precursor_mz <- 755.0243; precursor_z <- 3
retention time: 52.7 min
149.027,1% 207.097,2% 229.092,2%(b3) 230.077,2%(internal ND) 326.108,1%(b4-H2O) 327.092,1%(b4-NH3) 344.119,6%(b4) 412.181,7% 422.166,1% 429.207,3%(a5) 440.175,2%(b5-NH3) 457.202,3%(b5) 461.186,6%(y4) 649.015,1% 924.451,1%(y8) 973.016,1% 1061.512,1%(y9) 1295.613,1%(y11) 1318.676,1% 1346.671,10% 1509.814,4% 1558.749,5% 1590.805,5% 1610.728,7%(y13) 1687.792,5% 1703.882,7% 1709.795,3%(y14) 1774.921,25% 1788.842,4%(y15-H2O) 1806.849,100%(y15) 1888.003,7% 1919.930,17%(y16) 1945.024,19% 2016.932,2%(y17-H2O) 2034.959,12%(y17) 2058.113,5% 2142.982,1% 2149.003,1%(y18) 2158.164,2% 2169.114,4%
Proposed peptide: GGNDLPVWEYAHRHGIPDET (secure, 99%)
Precursor mass error: +2.5 ppm | Matched intensity: 61% | Bonds covered: 10 of 19 | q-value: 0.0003 | Protein's organism: Bos taurus | Residues whose order the peaks leave open: W8-E9, Y10-A11, R13-I16, P17-T20
Further peaks fit a co-eluting peptide: IHSKPPREQLGTMDIAIGLTS, 3+, precursor 755.41. Ions: y2 207.097, b14 1590.805, b15 1703.882, b16 1774.921, b17 1888.003, b18 1945.024, b19 2058.113

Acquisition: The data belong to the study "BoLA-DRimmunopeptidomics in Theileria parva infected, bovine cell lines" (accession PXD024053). The origin of the sample is Bos taurus. Immunopeptidomics of Theileria parva-infected bovine lymphocyte cell lines with defined BoLA genotypes, to identify parasite peptides presented by BoLA-I and BoLA-DR as candidate T-cell antigens. These runs hold BoLA-DR (ILA-21) eluted peptides from individual cell lines, split into pooled odd and even HPLC fractions. There was no protease digestion in this experiment.